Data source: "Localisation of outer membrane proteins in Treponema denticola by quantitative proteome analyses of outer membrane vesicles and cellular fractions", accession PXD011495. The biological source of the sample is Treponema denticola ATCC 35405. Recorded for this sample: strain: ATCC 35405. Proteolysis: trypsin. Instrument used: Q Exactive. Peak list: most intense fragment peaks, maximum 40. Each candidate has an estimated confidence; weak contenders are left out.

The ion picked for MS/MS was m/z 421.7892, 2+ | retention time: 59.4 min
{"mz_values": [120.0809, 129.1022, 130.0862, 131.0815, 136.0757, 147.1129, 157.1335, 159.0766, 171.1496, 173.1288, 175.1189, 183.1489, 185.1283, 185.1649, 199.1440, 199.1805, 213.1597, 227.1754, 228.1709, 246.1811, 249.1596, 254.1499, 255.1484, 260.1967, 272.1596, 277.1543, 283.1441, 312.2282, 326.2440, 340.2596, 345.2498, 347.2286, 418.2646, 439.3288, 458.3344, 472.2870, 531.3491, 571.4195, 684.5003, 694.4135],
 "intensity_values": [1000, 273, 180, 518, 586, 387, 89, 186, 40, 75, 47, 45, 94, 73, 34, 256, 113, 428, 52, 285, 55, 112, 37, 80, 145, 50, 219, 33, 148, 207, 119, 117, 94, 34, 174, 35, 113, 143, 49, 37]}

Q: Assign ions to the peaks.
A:
129.1022: y1-H2O
130.0862: y1-NH3
131.0815: a2
147.1129: y1
159.0766: b2
228.1709: y2-H2O
246.1811: y2
254.1499: b3-H2O
272.1596: b3
312.2282: int(LVV)
326.2440: int(ILV)
340.2596: int(IIL)
345.2498: y3
439.3288: int(IILV)
458.3344: y4
571.4195: y5
684.5003: y6

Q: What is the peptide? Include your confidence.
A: SAIILVVK
ID confidence: very strong, 99%
Likely also present: FYLASLK (2+, m/z 421.24): y2 260.1967, y3 347.2286, y4 418.2646, y5 531.3491, y6 694.4135